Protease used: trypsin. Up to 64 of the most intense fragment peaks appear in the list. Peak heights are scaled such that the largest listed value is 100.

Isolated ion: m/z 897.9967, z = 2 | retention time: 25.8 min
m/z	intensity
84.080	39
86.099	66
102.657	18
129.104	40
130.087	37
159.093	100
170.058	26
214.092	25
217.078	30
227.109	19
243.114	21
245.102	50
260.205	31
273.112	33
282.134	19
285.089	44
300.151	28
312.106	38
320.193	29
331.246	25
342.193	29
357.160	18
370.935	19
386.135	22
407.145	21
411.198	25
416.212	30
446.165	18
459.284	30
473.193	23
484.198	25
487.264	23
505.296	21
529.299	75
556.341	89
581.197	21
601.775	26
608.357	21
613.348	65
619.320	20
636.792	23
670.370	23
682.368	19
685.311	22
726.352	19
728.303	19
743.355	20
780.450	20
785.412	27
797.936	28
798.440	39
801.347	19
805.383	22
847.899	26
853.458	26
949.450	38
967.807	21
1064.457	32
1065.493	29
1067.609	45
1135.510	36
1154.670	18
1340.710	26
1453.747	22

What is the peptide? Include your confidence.
1. IDLLDASGLVQNPQALK (0.99)

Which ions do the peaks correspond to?
84.080 immonium K-17, 86.099 immonium L/I, 129.104 y(1)-18, 130.087 y(1)-17, 260.205 y(2), 300.151 int LDA, 331.246 y(3), 342.193 b(3), 411.198 int NPQA, 459.284 y(4), 556.341 y(5), 613.348 y(12)^2, 670.370 y(6), 785.412 b(8), 798.440 y(7), 1067.609 y(10), 1154.670 y(11), 1340.710 y(13), 1453.747 y(14)

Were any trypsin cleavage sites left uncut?
Count: 0.

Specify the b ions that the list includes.
b3 and b8.

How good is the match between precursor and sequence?
The calculated m/z is 898.0016, so the error is -5.5 ppm.

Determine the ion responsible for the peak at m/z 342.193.
The signal at m/z 342.193 is annotated b(3): the first 3 residues (IDL), charge 1+.